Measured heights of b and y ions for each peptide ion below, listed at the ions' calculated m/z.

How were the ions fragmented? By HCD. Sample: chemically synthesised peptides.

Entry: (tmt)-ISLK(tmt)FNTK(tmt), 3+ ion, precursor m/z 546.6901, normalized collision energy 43
343.254 / 999 "b1"
376.276 / 849 "y1"
430.286 / 939 "b2"
450.818 / 380 "b4²⁺"
477.323 / 689 "y2"
524.352 / 140 "b5²⁺"
543.370 / 390 "b3"
548.350 / 230 "y5²⁺"
581.373 / 260 "b6²⁺"
591.366 / 679 "y3"
604.892 / 220 "y6²⁺"
631.897 / 120 "b7²⁺"
648.408 / 729 "y7²⁺"
738.435 / 879 "y4"

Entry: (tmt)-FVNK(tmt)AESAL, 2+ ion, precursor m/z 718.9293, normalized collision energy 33
132.102 / 10 "y1"
203.139 / 10 "y2"
377.239 / 300 "b1"
474.308 / 210 "b4²⁺"
476.307 / 180 "b2"
509.826 / 240 "b5²⁺"
574.347 / 999 "b6²⁺"
590.350 / 60 "b3"
617.863 / 689 "b7²⁺"
653.382 / 909 "b8²⁺"
847.509 / 60 "y6"
961.552 / 150 "y7"
1060.620 / 150 "y8"
1147.688 / 20 "b6"

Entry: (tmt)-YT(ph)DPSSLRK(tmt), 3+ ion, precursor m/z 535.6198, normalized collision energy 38
376.276 / 30 "y1"
393.234 / 20 "b1"
410.266 / 10 "y5²⁺"
458.793 / 999 "y6²⁺"
516.306 / 10 "y7²⁺"
689.274 / 40 "b3"

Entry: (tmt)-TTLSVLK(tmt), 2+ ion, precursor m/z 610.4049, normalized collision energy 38
331.218 / 609 "b1"
376.276 / 999 "y1"
432.266 / 549 "b2"
489.360 / 839 "y2"
545.350 / 480 "b3"
632.382 / 729 "b4"
675.460 / 789 "y4"
731.450 / 589 "b5"
788.544 / 320 "y5"
844.534 / 410 "b6"
889.592 / 519 "y6"

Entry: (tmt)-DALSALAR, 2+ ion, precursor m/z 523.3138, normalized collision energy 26
175.119 / 999 "y1"
246.156 / 40 "y2"
345.197 / 390 "b1"
359.240 / 30 "y3"
416.234 / 130 "b2"
430.277 / 50 "y4"
517.309 / 170 "y5"
529.318 / 160 "b3"
616.350 / 160 "b4"
630.393 / 140 "y6"
687.387 / 589 "b5"
701.430 / 390 "y7"
800.472 / 569 "b6"
871.509 / 589 "b7"

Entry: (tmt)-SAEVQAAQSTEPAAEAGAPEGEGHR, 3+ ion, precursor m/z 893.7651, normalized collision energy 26
175.119 / 60 "y1"
312.178 / 20 "y2"
388.239 / 10 "b2"
391.183 / 110 "y7²⁺"
426.702 / 20 "y8²⁺"
455.212 / 30 "y9²⁺"
490.731 / 70 "y10²⁺"
517.282 / 80 "b3"
555.263 / 130 "y5"
590.771 / 70 "y12²⁺"
616.350 / 150 "b4"
626.289 / 20 "y13²⁺"
674.816 / 999 "y14²⁺"
684.306 / 20 "y6"
739.337 / 80 "y15²⁺"
744.409 / 280 "b5"
781.359 / 699 "y7"
789.861 / 40 "y16²⁺"
815.446 / 310 "b6"
833.377 / 70 "y17²⁺"
852.396 / 130 "y8"
886.483 / 460 "b7"
897.406 / 30 "y18²⁺"
909.417 / 450 "y9"
932.925 / 30 "y19²⁺"
968.443 / 20 "y20²⁺"
980.454 / 350 "y10"
1014.542 / 300 "b8"
1101.574 / 110 "b9"
1109.497 / 240 "y11"
1180.534 / 150 "y12"
1202.621 / 80 "b10"
1251.571 / 70 "y13"
1253.088 / 20 "b24²⁺"
1331.664 / 599 "b11"
1348.624 / 859 "y14"
1477.667 / 80 "y15"
1499.754 / 20 "b13"
1570.791 / 10 "b14"
1578.714 / 40 "y16"
1665.746 / 40 "y17"